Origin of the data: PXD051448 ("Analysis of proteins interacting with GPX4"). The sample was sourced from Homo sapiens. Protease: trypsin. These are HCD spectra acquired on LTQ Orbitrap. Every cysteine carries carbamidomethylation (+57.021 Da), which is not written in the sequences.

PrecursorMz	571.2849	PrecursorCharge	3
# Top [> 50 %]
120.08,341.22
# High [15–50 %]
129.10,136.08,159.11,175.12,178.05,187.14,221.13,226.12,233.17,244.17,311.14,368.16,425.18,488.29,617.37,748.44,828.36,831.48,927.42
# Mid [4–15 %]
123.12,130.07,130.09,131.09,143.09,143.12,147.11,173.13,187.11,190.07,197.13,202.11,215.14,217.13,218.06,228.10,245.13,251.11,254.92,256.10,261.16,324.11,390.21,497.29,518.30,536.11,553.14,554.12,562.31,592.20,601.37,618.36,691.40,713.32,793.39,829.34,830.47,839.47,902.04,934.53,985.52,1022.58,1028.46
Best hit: GCTGSEVSSVFIFPPK
P(correct): 99%
Formula: C77H118N18O24S | Precursor error: +2.4 ppm | Share of listed intensity explained: 38% | Cleavages seen: 9 of 15 | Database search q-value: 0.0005 | Measured neutral mass: 1710.833 Da | Peptide ends: one end was not made by the enzyme | Stretches of unproven order: G1-C2, T3-E6, V7-S8, S9-V10
Fragment annotation: 120.08: imm F; 129.10: y1-H2O; 130.09: y1-NH3; 147.11: y1; 190.07: a2; 218.06: b2; 244.17: y2; 341.22: y3; 488.29: y4; 592.20: b6; 601.37: y5; 748.44: y6; 830.47: y7-NH3; 934.53: y8